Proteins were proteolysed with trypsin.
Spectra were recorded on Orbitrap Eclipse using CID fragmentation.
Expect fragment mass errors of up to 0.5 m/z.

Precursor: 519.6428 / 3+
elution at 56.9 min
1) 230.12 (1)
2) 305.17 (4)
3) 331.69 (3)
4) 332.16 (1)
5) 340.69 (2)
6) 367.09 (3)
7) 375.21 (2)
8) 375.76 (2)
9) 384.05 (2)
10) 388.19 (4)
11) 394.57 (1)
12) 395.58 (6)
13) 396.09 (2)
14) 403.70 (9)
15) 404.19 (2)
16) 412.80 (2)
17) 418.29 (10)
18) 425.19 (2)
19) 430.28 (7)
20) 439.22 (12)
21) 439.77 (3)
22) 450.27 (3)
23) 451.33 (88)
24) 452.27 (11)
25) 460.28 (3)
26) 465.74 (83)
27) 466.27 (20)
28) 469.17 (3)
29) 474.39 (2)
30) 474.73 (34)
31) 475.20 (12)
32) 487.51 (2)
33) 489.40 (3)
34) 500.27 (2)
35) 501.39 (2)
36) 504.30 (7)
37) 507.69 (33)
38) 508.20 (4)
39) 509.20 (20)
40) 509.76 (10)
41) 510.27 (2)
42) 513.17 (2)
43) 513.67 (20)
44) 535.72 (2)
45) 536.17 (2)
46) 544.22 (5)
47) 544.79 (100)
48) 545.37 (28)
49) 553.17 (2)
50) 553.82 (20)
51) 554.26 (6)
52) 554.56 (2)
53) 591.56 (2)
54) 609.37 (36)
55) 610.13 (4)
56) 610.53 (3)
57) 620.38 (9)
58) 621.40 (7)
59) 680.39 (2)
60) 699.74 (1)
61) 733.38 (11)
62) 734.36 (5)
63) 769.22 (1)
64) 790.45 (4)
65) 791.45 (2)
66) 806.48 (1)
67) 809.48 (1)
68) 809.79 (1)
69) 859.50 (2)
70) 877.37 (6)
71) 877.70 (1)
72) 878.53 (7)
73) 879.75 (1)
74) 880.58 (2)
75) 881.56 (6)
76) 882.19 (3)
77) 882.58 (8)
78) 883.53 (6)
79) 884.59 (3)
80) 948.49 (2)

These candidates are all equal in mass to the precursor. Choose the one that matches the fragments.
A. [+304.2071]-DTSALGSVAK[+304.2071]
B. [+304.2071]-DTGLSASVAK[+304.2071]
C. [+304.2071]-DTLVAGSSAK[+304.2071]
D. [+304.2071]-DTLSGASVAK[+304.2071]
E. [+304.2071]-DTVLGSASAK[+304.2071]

E, which is [+304.2071]-DTVLGSASAK[+304.2071].

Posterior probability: 99%
Assigned peaks:
403.70	y6-H2O++
412.80	y6++
439.22	b6++
451.33	y1
452.27	y1 iso1
465.74	b7-H2O++
474.73	b7++
509.20	b8-H2O++
513.67	p-H2O+++
544.79	b9-H2O++
553.82	b9++
609.37	y3
620.38	b3
733.38	b4
734.36	b4 iso1
790.45	b5
791.45	b5 iso1
877.37	b6